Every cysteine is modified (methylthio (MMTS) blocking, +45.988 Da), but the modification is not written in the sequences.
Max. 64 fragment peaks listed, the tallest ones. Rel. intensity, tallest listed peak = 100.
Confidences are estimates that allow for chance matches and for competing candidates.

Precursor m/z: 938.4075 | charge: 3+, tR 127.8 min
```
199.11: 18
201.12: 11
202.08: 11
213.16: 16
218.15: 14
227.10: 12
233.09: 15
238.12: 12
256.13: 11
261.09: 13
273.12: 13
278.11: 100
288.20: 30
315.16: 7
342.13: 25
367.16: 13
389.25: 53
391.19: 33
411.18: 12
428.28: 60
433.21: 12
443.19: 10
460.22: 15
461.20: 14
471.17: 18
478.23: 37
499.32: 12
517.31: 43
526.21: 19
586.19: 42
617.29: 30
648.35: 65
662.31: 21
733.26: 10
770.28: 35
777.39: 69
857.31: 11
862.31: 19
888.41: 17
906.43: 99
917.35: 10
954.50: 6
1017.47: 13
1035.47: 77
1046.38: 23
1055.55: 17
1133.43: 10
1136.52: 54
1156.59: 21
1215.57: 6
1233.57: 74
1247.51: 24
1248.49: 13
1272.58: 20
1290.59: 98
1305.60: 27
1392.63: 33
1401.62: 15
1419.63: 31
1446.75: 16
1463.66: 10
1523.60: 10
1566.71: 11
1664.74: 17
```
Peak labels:
- y2, 288.20
- y3, 389.25
- y4, 517.31
- y5, 648.35
- y6, 777.39
- y7, 906.43
- y8, 1035.47
- y9, 1136.52
- y10, 1233.57
- y10^2+, 617.29
- y11, 1290.59
- y12, 1419.63
- y13, 1566.71
- b2, 278.11
- b3, 391.19
- b4, 478.23
- b6, 662.31
- b8, 888.41
- b11, 1247.51
- b13, 1523.60
- y8-18, 1017.47
- y10-18, 1215.57
- y11-18, 1272.58
- y12-18, 1401.62
- b2-17, 261.09
- b4-18, 460.22
- b4-17, 461.20
- PT internal, 199.11
- LS internal, 201.12
- PE internal, 227.10
- GPT-18 internal, 238.12
- GPT internal, 256.13
- NLS internal, 315.16
- PED internal, 342.13
- PSPE internal, 411.18
- PEDE internal, 471.17
- PSPED internal, 526.21
- PEDED internal, 586.19
- PEDEDF internal, 733.26
Call: YNLSPSPEDEDFEGPTEEEMQTLR
Confidence: confident
Could also be: none
Molecular formula: C119H177N29O48S
Calculated mass: 2812.2021 Da
Precursor mass error: -0.5 ppm
Cleavages seen: 17 of 23
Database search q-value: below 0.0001
Protein: Peptide transporter PTR2 (PTR2, P32901)
Organism: Saccharomyces cerevisiae
Neutral mass: 2812.201 Da

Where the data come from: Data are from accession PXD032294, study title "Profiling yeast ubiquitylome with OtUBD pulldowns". The biological material was derived from Saccharomyces cerevisiae. Sample details: material: whole cell lysate, affinity pulldown eluate; medium: YPD; time: mid-exponential phase. Protein cleavage by trypsin. Spectrometer: Q Exactive.